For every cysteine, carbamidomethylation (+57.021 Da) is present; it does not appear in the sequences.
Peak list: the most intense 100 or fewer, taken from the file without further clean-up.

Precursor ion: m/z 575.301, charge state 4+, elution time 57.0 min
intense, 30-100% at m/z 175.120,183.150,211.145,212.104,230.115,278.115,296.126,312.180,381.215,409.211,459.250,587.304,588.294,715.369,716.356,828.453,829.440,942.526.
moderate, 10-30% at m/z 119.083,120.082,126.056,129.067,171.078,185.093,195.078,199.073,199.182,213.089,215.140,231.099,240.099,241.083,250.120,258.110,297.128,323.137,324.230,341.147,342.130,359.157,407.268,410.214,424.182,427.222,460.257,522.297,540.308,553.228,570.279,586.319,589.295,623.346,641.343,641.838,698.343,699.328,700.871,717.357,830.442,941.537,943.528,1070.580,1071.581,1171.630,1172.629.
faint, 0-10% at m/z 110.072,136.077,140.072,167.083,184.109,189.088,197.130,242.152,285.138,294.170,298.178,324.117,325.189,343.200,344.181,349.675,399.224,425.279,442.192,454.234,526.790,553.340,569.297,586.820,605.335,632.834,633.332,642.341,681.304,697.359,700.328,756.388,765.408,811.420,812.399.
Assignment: ESPLLTQETQTQ(deam)LLQQFHR, 0.70; ESPLLTQETQTQLLQQ(deam)FHR, 0.20; ESPLLTQETQTQLLQ(deam)QFHR, 0.10
Neutral mass: 2297.175 Da
Annotated peaks, taking the likeliest candidate: 110.072 is immonium H, 120.082 is immonium F, 175.120 is y1, 189.088 is a2, 199.073 is b2-H2O, 294.170 is y2-H2O, 296.126 is b3-H2O, 297.128 is b3-H2O isotope, 298.178 is internal-SPL, 312.180 is y2, 324.230 is internal-PLL, 325.189 is internal-LTQ-H2O, 341.147 is internal-TQE-H2O, 343.200 is internal-LTQ, 344.181 is internal-TQ(deam)L, 349.675 is y5-NH3++, 359.157 is internal-TQE, 399.224 is a4, 409.211 is b4-H2O, 410.214 is b4-H2O isotope, 425.279 is internal-PLLT, 427.222 is b4, 459.250 is y3, 460.257 is y3 isotope, 522.297 is b5-H2O, 540.308 is b5, 553.340 is internal-PLLTQ, 569.297 is y4-H2O, 570.279 is y4-NH3, 586.319 is y9++, 586.820 is y9++ isotope, 587.304 is y4, 623.346 is b6-H2O, 641.838 is y10-NH3++, 642.341 is y10-NH3++ isotope, 698.343 is y5-NH3, 700.871 is y11++, 715.369 is y5, 756.388 is y12-H2O++, 811.420 is y6-NH3, 828.453 is y6, 941.537 is y7, 1070.580 is y8, 1071.581 is y8 isotope, 1171.630 is y9, 1172.629 is y9 isotope

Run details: The sample comes from Homo sapiens. The peptides result from digestion with trypsin. Dissociation method: HCD.